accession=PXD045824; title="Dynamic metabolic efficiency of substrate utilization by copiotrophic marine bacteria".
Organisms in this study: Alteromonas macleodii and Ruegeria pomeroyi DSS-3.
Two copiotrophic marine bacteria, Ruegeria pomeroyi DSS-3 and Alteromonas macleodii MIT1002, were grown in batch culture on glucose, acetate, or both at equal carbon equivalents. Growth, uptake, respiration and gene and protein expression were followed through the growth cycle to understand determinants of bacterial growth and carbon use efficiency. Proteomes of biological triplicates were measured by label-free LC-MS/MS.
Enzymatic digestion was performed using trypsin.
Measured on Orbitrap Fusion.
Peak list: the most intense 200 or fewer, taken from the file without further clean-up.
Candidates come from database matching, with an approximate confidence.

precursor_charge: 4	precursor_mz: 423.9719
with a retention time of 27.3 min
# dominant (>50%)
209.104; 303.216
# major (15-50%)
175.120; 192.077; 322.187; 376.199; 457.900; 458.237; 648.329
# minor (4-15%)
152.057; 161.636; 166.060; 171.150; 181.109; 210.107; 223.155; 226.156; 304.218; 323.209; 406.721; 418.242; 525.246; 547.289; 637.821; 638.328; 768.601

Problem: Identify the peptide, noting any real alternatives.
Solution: AHLPPKTGNETEDKR
Assignment confidence: 0.99

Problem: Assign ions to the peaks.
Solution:
* 209.104 = b2
* 303.216 = y2
* 322.187 = b3
* 648.329 = y5
* 175.120 = y1
* 457.900 = y12(3+)
* 458.237 = y12(3+) isotope
* 525.246 = y9(2+)
* 547.289 = y4
* 418.242 = y3
* 181.109 = a2
* 638.328 = b12(2+)
* 304.218 = y2 isotope
* 637.821 = y11(2+)
* 323.209 = int(PPK)
* 226.156 = int(PK)
* 210.107 = b2 isotope